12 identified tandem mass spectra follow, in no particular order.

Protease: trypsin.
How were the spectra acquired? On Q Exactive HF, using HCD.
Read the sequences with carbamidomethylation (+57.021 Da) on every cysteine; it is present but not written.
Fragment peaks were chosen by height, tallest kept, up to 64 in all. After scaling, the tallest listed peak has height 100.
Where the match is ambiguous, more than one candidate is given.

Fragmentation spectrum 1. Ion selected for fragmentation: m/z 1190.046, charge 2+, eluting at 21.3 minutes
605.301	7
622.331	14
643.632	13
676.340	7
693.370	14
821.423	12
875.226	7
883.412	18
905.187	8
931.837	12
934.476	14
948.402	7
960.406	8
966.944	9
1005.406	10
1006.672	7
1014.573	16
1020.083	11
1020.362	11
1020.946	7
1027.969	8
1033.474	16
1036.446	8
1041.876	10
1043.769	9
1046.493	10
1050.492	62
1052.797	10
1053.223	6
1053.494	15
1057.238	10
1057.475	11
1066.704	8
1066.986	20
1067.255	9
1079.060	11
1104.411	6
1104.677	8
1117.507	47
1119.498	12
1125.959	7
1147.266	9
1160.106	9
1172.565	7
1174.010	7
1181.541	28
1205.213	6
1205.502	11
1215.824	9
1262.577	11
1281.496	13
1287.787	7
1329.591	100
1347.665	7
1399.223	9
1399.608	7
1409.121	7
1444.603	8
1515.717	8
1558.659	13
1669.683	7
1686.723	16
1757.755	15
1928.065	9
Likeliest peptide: KLENHAQNDPDAYGYSGALCR
Match confidence: fairly high, 90%
Molecular formula: C100H151N31O35S | Explained intensity: 47% | Observed mass: 2378.077 Da
Marked peaks:
605.301	7	b5-NH3
622.331	14	b5
643.632	13	?
676.340	7	b6-NH3
693.370	14	b6
821.423	12	b7
875.226	7	?
883.412	18	y8
905.187	8	?
931.837	12	?
934.476	14	?
948.402	7	?
960.406	8	?
966.944	9	?
1005.406	10	?
1006.672	7	?
1014.573	16	?
1020.083	11	?
1020.362	11	?
1020.946	7	?
1027.969	8	?
1033.474	16	b9-NH3
1036.446	8	?
1041.876	10	?
1043.769	9	?
1046.493	10	?
1050.492	62	b9
1052.797	10	?
1053.223	6	?
1053.494	15	?
1057.238	10	?
1057.475	11	?
1066.704	8	?
1066.986	20	?
1067.255	9	?
1079.060	11	?
1104.411	6	?
1104.677	8	?
1117.507	47	y10
1119.498	12	?
1125.959	7	?
1147.266	9	?
1160.106	9	?
1172.565	7	?
1174.010	7	?
1181.541	28	precursor-NH3++
1205.213	6	?
1205.502	11	?
1215.824	9	?
1262.577	11	b11
1281.496	13	?
1287.787	7	?
1329.591	100	y12
1347.665	7	?
1399.223	9	?
1399.608	7	?
1409.121	7	?
1444.603	8	y13
1515.717	8	?
1558.659	13	y14
1669.683	7	y15-NH3
1686.723	16	y15
1757.755	15	y16
1928.065	9	?

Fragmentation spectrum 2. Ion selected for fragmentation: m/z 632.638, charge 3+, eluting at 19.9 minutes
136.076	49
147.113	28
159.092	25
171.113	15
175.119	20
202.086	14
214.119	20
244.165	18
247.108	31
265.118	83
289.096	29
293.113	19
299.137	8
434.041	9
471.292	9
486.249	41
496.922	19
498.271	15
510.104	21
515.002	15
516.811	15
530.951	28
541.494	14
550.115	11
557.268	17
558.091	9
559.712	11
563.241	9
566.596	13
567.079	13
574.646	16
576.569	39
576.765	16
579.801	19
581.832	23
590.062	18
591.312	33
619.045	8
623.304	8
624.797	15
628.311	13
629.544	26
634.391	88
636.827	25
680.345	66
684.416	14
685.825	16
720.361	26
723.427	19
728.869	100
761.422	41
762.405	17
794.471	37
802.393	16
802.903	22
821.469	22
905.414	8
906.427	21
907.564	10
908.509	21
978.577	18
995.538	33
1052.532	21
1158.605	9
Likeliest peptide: EYFPSNYSSHGRPNIK
Match confidence: high, 99%
Molecular formula: C85H122N24O26 | Explained intensity: 41% | Observed mass: 1894.892 Da
Marked peaks:
136.076	49	Y immonium
147.113	28	y1
159.092	25	?
171.113	15	?
175.119	20	?
202.086	14	?
214.119	20	?
244.165	18	?
247.108	31	?
265.118	83	a2
289.096	29	?
293.113	19	b2
299.137	8	int(PSN)
434.041	9	?
471.292	9	y4
486.249	41	y13+++
496.922	19	?
498.271	15	y9++
510.104	21	?
515.002	15	?
516.811	15	?
530.951	28	?
541.494	14	?
550.115	11	?
557.268	17	?
558.091	9	?
559.712	11	?
563.241	9	?
566.596	13	?
567.079	13	?
574.646	16	?
576.569	39	?
576.765	16	?
579.801	19	y10++
581.832	23	?
590.062	18	?
591.312	33	?
619.045	8	?
623.304	8	?
624.797	15	?
628.311	13	y11-NH3++
629.544	26	?
634.391	88	?
636.827	25	y11++
680.345	66	y12++
684.416	14	y6
685.825	16	?
720.361	26	y13-NH3++
723.427	19	?
728.869	100	y13++
761.422	41	?
762.405	17	?
794.471	37	?
802.393	16	y14++
802.903	22	?
821.469	22	y7
905.414	8	?
906.427	21	?
907.564	10	?
908.509	21	y8
978.577	18	?
995.538	33	y9
1052.532	21	?
1158.605	9	y10

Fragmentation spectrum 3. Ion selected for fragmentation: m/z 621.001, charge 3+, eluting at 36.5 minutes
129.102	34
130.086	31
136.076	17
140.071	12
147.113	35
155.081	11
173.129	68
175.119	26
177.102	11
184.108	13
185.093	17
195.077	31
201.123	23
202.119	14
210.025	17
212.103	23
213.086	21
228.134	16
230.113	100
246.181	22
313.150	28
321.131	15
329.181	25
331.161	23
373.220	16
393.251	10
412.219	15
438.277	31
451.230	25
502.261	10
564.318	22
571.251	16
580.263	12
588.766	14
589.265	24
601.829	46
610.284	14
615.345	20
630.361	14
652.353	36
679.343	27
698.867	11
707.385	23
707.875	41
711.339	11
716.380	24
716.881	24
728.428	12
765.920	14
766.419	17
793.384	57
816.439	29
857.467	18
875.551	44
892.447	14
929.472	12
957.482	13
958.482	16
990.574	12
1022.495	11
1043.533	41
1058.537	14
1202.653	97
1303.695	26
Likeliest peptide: TQTVQTPDDIRNVFVK
Match confidence: high, 99%
Molecular formula: C81H133N23O27 | Explained intensity: 63% | Observed mass: 1859.981 Da
Marked peaks:
129.102	34	y1-H2O
130.086	31	y1-NH3
136.076	17	?
140.071	12	?
147.113	35	y1
155.081	11	?
173.129	68	int(TV-CO)
175.119	26	?
177.102	11	?
184.108	13	?
185.093	17	?
195.077	31	?
201.123	23	int(TV)
202.119	14	a2
210.025	17	?
212.103	23	b2-H2O
213.086	21	b2-NH3
228.134	16	int(VQ)
230.113	100	b2
246.181	22	y2
313.150	28	b3-H2O
321.131	15	?
329.181	25	int(QTV)
331.161	23	b3
373.220	16	y6-NH3++
393.251	10	y3
412.219	15	b4-H2O
438.277	31	y7++
451.230	25	?
502.261	10	?
564.318	22	?
571.251	16	?
580.263	12	?
588.766	14	?
589.265	24	?
601.829	46	y10++
610.284	14	?
615.345	20	?
630.361	14	?
652.353	36	y11++
679.343	27	?
698.867	11	?
707.385	23	y12-H2O++
707.875	41	y12-NH3++
711.339	11	int(PDDIRN)
716.380	24	y12++
716.881	24	y12++ iso1
728.428	12	?
765.920	14	y13++
766.419	17	y13++ iso1
793.384	57	?
816.439	29	y14++
857.467	18	?
875.551	44	y7
892.447	14	?
929.472	12	?
957.482	13	?
958.482	16	?
990.574	12	y8
1022.495	11	?
1043.533	41	?
1058.537	14	?
1202.653	97	y10
1303.695	26	y11

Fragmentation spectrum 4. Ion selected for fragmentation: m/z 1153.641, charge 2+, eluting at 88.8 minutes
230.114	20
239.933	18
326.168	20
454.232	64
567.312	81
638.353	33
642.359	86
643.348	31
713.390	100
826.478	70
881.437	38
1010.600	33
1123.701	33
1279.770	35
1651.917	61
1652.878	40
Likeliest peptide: QITQLANEEGVIALIAGPDVVR
Match confidence: fairly high, 90%
Molecular formula: C101H172N28O33 | Explained intensity: 88% | Observed mass: 2305.267 Da
Marked peaks:
230.114	20	int(TQ)
239.933	18	?
326.168	20	b3-NH3
454.232	64	b4-NH3
567.312	81	b5-NH3
638.353	33	b6-NH3
642.359	86	y6
643.348	31	?
713.390	100	y7
826.478	70	y8
881.437	38	b8-NH3
1010.600	33	y10
1123.701	33	y11
1279.770	35	y13
1651.917	61	y16
1652.878	40	?

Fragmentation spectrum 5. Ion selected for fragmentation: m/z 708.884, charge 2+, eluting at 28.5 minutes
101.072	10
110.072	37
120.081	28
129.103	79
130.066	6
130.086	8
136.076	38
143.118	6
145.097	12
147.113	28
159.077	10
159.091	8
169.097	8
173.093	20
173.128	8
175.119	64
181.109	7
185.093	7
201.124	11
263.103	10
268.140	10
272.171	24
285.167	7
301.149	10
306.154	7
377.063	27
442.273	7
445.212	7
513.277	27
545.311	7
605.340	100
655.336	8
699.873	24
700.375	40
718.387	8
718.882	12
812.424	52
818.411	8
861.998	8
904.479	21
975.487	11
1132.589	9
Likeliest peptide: QRIDLADYPAVR
Match confidence: fairly high, 90%
Molecular formula: C62H101N19O19 | Explained intensity: 51% | Observed mass: 1415.753 Da
Marked peaks:
101.072	10	a1
110.072	37	?
120.081	28	?
129.103	79	?
130.066	6	?
130.086	8	?
136.076	38	Y immonium
143.118	6	?
145.097	12	?
147.113	28	?
159.077	10	?
159.091	8	?
169.097	8	int(PA)
173.093	20	?
173.128	8	?
175.119	64	y1
181.109	7	?
185.093	7	?
201.124	11	?
263.103	10	?
268.140	10	b2-NH3
272.171	24	?
285.167	7	b2
301.149	10	?
306.154	7	?
377.063	27	?
442.273	7	y4
445.212	7	?
513.277	27	b4
545.311	7	?
605.340	100	y5
655.336	8	?
699.873	24	precursor-H2O++
700.375	40	precursor-NH3++
718.387	8	?
718.882	12	?
812.424	52	b7
818.411	8	?
861.998	8	?
904.479	21	y8
975.487	11	b8
1132.589	9	y10

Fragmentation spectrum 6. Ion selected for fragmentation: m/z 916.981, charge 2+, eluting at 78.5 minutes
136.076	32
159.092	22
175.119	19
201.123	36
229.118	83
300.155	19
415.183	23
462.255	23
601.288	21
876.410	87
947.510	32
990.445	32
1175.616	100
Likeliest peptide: DLASSAIDISDGLISDLK
Match confidence: fairly high, 90%
Molecular formula: C78H133N19O31 | Explained intensity: 55% | Observed mass: 1831.947 Da
Marked peaks:
136.076	32	?
159.092	22	?
175.119	19	?
201.123	36	a2
229.118	83	b2
300.155	19	b3
415.183	23	?
462.255	23	y4
601.288	21	?
876.410	87	?
947.510	32	y9
990.445	32	?
1175.616	100	y11

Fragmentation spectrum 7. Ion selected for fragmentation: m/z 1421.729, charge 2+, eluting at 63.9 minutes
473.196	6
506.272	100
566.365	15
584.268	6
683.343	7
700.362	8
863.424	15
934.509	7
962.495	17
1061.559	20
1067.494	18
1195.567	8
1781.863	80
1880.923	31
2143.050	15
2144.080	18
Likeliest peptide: VKDSNGVYVVPAFTGLGAPYWDPYAR
Match confidence: fairly high, 90%
Molecular formula: C134H192N32O37 | Explained intensity: 86% | Observed mass: 2841.443 Da
Marked peaks:
473.196	6	?
506.272	100	y4
566.365	15	?
584.268	6	b6-NH3
683.343	7	b7-NH3
700.362	8	b7
863.424	15	b8
934.509	7	?
962.495	17	b9
1061.559	20	b10
1067.494	18	y8
1195.567	8	?
1781.863	80	y16
1880.923	31	y17
2143.050	15	y19
2144.080	18	?

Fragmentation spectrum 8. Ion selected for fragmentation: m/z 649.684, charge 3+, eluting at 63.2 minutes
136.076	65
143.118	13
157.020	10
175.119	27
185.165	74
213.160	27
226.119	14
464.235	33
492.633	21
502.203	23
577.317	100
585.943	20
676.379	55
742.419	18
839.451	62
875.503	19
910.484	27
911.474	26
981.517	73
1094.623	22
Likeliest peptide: VIAEAPQGSIAAYVISMAR
Match confidence: high, 99%
Molecular formula: C86H143N23O26S | Explained intensity: 79% | Observed mass: 1946.030 Da
Marked peaks:
136.076	65	Y immonium
143.118	13	?
157.020	10	?
175.119	27	y1
185.165	74	a2
213.160	27	b2
226.119	14	int(PQ)
464.235	33	y4
492.633	21	?
502.203	23	?
577.317	100	y5
585.943	20	?
676.379	55	y6
742.419	18	?
839.451	62	y7
875.503	19	?
910.484	27	y8
911.474	26	?
981.517	73	y9
1094.623	22	y10

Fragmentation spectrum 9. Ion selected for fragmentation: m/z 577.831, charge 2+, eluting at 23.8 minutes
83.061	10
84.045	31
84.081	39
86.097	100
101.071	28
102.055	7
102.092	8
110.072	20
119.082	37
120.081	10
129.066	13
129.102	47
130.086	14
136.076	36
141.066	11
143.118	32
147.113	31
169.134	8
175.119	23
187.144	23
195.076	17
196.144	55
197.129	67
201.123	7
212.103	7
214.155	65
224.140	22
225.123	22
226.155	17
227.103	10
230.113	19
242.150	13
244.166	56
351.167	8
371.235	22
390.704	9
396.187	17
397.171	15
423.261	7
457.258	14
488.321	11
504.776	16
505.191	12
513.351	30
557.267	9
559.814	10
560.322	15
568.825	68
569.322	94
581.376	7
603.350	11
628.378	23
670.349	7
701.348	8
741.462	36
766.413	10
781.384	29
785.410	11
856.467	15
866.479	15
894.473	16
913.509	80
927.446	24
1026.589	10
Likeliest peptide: QLGDIDRLPK
Match confidence: high, 99%
Molecular formula: C50H87N15O16 | Explained intensity: 62% | Observed mass: 1153.647 Da
Marked peaks:
83.061	10	?
84.045	31	Q-NH3 immonium
84.081	39	K-NH3 immonium
86.097	100	L/I immonium
101.071	28	a1
102.055	7	?
102.092	8	?
110.072	20	?
119.082	37	?
120.081	10	?
129.066	13	?
129.102	47	y1-H2O
130.086	14	y1-NH3
136.076	36	?
141.066	11	?
143.118	32	?
147.113	31	y1
169.134	8	?
175.119	23	?
187.144	23	?
195.076	17	?
196.144	55	?
197.129	67	?
201.123	7	?
212.103	7	?
214.155	65	a2
224.140	22	b2-H2O
225.123	22	b2-NH3
226.155	17	y2-H2O
227.103	10	?
230.113	19	?
242.150	13	b2
244.166	56	y2
351.167	8	?
371.235	22	y6++
390.704	9	b7-H2O++
396.187	17	b4-H2O
397.171	15	b4-NH3
423.261	7	?
457.258	14	y8++
488.321	11	?
504.776	16	b9++
505.191	12	?
513.351	30	y4
557.267	9	?
559.814	10	?
560.322	15	?
568.825	68	precursor-H2O++
569.322	94	precursor-NH3++
581.376	7	?
603.350	11	?
628.378	23	y5
670.349	7	?
701.348	8	?
741.462	36	y6
766.413	10	?
781.384	29	b7-NH3
785.410	11	?
856.467	15	?
866.479	15	?
894.473	16	b8-NH3
913.509	80	y8
927.446	24	?
1026.589	10	y9

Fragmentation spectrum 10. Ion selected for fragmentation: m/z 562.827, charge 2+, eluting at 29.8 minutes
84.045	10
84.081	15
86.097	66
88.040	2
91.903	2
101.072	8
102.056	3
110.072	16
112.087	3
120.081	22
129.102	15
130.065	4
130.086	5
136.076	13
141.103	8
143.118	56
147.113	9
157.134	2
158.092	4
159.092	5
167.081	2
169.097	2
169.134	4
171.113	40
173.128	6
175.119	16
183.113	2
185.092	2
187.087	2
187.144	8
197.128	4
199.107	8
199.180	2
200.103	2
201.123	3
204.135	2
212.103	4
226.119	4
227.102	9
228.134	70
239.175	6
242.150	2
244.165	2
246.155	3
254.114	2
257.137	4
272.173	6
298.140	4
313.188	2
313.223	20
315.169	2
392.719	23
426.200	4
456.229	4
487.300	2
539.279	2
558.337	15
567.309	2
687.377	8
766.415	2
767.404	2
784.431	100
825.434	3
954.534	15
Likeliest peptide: AVGLPEAQLAR
Match confidence: high, 99%
Molecular formula: C49H85N15O15 | Explained intensity: 69% | Observed mass: 1123.639 Da
Marked peaks:
84.045	10	E-H2O immonium
84.081	15	?
86.097	66	L/I immonium
88.040	2	?
91.903	2	?
101.072	8	Q immonium
102.056	3	E immonium
110.072	16	?
112.087	3	R-NH3 immonium
120.081	22	?
129.102	15	?
130.065	4	?
130.086	5	?
136.076	13	?
141.103	8	?
143.118	56	a2
147.113	9	?
157.134	2	?
158.092	4	y1-NH3
159.092	5	?
167.081	2	?
169.097	2	?
169.134	4	?
171.113	40	b2
173.128	6	?
175.119	16	y1
183.113	2	?
185.092	2	?
187.087	2	?
187.144	8	?
197.128	4	?
199.107	8	int(PE-CO)
199.180	2	?
200.103	2	int(AQ)
201.123	3	?
204.135	2	?
212.103	4	?
226.119	4	?
227.102	9	int(PE)
228.134	70	b3
239.175	6	?
242.150	2	int(QL)
244.165	2	?
246.155	3	y2
254.114	2	?
257.137	4	?
272.173	6	?
298.140	4	int(PEA)
313.188	2	int(AQL)
313.223	20	?
315.169	2	?
392.719	23	y7++
426.200	4	int(PEAQ)
456.229	4	?
487.300	2	y4
539.279	2	int(PEAQL)
558.337	15	y5
567.309	2	b6
687.377	8	y6
766.415	2	b8
767.404	2	y7-NH3
784.431	100	y7
825.434	3	?
954.534	15	y9

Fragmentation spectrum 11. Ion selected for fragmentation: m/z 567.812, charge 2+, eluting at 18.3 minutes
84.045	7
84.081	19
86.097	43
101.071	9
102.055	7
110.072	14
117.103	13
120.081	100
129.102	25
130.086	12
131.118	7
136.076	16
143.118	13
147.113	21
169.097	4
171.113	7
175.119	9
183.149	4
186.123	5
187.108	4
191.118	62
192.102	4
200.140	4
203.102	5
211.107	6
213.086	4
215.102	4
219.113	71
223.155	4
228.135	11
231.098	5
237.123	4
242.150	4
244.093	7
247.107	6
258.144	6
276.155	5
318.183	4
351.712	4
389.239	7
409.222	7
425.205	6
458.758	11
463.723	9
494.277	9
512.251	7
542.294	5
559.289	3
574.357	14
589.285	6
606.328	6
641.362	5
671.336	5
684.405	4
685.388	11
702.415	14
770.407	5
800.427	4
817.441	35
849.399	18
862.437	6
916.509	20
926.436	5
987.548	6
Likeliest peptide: FAVDQGKLEK
Match confidence: high, 99%
Molecular formula: C51H83N13O16 | Explained intensity: 73% | Observed mass: 1133.609 Da
Marked peaks:
84.045	7	E-H2O immonium
84.081	19	K-NH3 immonium
86.097	43	L/I immonium
101.071	9	Q immonium
102.055	7	E immonium
110.072	14	?
117.103	13	?
120.081	100	F immonium
129.102	25	y1-H2O
130.086	12	y1-NH3
131.118	7	?
136.076	16	?
143.118	13	int(AV-CO)
147.113	21	y1
169.097	4	?
171.113	7	int(AV)
175.119	9	?
183.149	4	?
186.123	5	int(GK)
187.108	4	int(VD-CO)
191.118	62	a2
192.102	4	?
200.140	4	?
203.102	5	?
211.107	6	?
213.086	4	?
215.102	4	int(VD)
219.113	71	b2
223.155	4	?
228.135	11	?
231.098	5	?
237.123	4	?
242.150	4	?
244.093	7	int(DQ)
247.107	6	?
258.144	6	y2-H2O
276.155	5	y2
318.183	4	b3
351.712	4	y6++
389.239	7	y3
409.222	7	y7++
425.205	6	?
458.758	11	y8++
463.723	9	?
494.277	9	y9++
512.251	7	?
542.294	5	?
559.289	3	?
574.357	14	y5
589.285	6	?
606.328	6	?
641.362	5	?
671.336	5	?
684.405	4	y6-H2O
685.388	11	y6-NH3
702.415	14	y6
770.407	5	?
800.427	4	?
817.441	35	y7
849.399	18	?
862.437	6	?
916.509	20	y8
926.436	5	?
987.548	6	y9

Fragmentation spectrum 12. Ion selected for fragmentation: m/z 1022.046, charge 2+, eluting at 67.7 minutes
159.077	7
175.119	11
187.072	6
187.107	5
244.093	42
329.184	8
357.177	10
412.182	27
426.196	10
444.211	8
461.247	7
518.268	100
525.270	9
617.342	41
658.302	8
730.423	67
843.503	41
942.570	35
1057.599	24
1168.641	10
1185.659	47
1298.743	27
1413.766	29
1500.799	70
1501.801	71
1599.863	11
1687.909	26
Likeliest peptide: DAGLSVSDIQDVILVGGQTR
Match confidence: high, 99%
Molecular formula: C86H147N25O32 | Explained intensity: 92% | Observed mass: 2042.077 Da
Marked peaks:
159.077	7	a2
175.119	11	y1
187.072	6	b2
187.107	5	int(SV)
244.093	42	b3
329.184	8	a4
357.177	10	b4
412.182	27	?
426.196	10	b5-H2O
444.211	8	b5
461.247	7	y4
518.268	100	y5
525.270	9	b6-H2O
617.342	41	y6
658.302	8	?
730.423	67	y7
843.503	41	y8
942.570	35	y9
1057.599	24	y10
1168.641	10	y11-NH3
1185.659	47	y11
1298.743	27	y12
1413.766	29	y13
1500.799	70	y14
1501.801	71	y14 iso1
1599.863	11	y15
1687.909	26	?